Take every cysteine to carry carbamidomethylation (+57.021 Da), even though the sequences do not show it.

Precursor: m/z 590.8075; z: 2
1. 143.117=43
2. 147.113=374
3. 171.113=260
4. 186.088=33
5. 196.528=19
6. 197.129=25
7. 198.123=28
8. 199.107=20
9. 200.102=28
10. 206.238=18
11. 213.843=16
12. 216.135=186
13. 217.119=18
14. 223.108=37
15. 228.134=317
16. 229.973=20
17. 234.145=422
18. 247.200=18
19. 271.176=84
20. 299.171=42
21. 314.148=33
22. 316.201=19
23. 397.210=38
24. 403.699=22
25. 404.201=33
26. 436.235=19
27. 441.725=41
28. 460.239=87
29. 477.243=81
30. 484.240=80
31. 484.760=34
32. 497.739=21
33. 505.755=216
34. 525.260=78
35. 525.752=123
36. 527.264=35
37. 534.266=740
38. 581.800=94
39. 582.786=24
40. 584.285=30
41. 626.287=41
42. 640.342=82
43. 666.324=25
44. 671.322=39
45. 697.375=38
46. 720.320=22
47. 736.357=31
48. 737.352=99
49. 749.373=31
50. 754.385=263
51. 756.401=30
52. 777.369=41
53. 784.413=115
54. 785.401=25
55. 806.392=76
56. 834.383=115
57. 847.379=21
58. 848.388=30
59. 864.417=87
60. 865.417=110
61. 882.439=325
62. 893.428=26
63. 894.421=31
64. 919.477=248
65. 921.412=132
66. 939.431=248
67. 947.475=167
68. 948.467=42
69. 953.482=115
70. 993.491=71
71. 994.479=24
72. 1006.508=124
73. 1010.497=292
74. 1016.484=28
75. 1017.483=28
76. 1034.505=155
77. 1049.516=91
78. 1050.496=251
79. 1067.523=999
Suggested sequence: IGGAQNRSYSK
Reliability: 99%
Mods: none; Molecular formula: C49H81N17O17; Explained intensity: 80%; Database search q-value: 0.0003; Source protein: Macrophage migration inhibitory factor (MIF, F6S243); Residues: 68-78; Organism: Equus caballus; Neutral mass: 1179.600 Da
Identified fragments: 143.117 a2, 147.113 y1, 171.113 b2, 186.088 internal GGA, 200.102 internal AQ, 216.135 y2-H2O, 217.119 y2-NH3, 228.134 b3, 234.145 y2, 271.176 a4, 299.171 b4, 314.148 internal AQN, 397.210 y3, 441.725 y7^2, 477.243 y8^2, 484.240 y4, 505.755 y9^2, 525.260 y10-H2O^2, 525.752 y10-NH3^2, 534.266 y10^2, 581.800 p-H2O^2, 640.342 y5, 697.375 b7, 737.352 y6-NH3, 754.385 y6, 784.413 b8, 865.417 y7-NH3, 882.439 y7, 919.477 a9, 947.475 b9, 953.482 y8, 1006.508 a10, 1010.497 y9, 1016.484 b10-H2O, 1017.483 b10-NH3, 1034.505 b10, 1049.516 y10-H2O, 1050.496 y10-NH3, 1067.523 y10

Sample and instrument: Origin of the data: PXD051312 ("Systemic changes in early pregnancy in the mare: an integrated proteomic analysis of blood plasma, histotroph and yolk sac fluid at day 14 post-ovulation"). The sample derives from Equus caballus. The proteins underwent trypsin digestion. Fragmented using HCD.